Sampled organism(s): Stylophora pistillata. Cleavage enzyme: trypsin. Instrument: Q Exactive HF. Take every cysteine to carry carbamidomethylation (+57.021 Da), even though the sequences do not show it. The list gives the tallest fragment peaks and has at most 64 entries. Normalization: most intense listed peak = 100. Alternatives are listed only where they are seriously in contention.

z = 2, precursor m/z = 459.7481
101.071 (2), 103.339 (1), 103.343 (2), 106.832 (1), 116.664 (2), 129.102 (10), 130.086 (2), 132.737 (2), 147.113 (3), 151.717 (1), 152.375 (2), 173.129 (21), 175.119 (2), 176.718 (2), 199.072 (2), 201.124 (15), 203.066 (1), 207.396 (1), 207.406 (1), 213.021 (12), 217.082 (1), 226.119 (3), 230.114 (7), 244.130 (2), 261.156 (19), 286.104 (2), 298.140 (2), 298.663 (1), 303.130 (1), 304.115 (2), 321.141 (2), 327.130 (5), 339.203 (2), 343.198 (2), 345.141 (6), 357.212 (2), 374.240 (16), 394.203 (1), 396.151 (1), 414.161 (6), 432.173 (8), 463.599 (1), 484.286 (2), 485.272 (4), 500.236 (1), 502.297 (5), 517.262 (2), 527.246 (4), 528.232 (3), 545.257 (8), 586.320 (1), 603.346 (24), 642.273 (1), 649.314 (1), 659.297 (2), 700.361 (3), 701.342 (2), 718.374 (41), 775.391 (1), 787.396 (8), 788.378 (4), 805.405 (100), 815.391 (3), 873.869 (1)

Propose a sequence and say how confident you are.
ISN[+0.9840]TQLNK - 99%

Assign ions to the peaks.
- 101.07: imm. Q
- 129.10: y1-H2O
- 130.09: y1-NH3
- 147.11: y1
- 173.13: a2
- 199.07: int(N[+0.9840]T-H2O)
- 201.12: b2
- 203.07: int(SN[+0.9840])
- 217.08: int(N[+0.9840]T)
- 230.11: int(TQ)
- 244.13: y2-NH3
- 261.16: y2
- 286.10: int(SN[+0.9840]T-H2O)
- 298.14: b3-H2O
- 304.12: int(SN[+0.9840]T)
- 327.13: int(N[+0.9840]TQ-H2O)
- 343.20: int(TQL)
- 345.14: int(N[+0.9840]TQ)
- 357.21: y3-NH3
- 374.24: y3
- 394.20: y7-H2O 2+
- 432.17: int(SN[+0.9840]TQ)
- 484.29: y4-H2O
- 485.27: y4-NH3
- 502.30: y4
- 517.26: a5
- 527.25: b5-H2O
- 528.23: b5-NH3
- 545.26: b5
- 586.32: y5-NH3
- 603.35: y5
- 700.36: y6-H2O
- 701.34: y6-NH3
- 718.37: y6
- 787.40: y7-H2O
- 788.38: y7-NH3
- 805.41: y7

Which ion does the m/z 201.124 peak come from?
m/z: 201.124 | Ion: b2 | Description: the first 2 residues (IS), charge 1+

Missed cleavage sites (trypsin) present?
Missed sites: 0.

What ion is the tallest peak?
m/z 805.405 represents y7, namely the last 7 residues (SNTQLNK), charge 1+.

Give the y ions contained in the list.
y1, y2, y3, y4, y5, y6 and y7.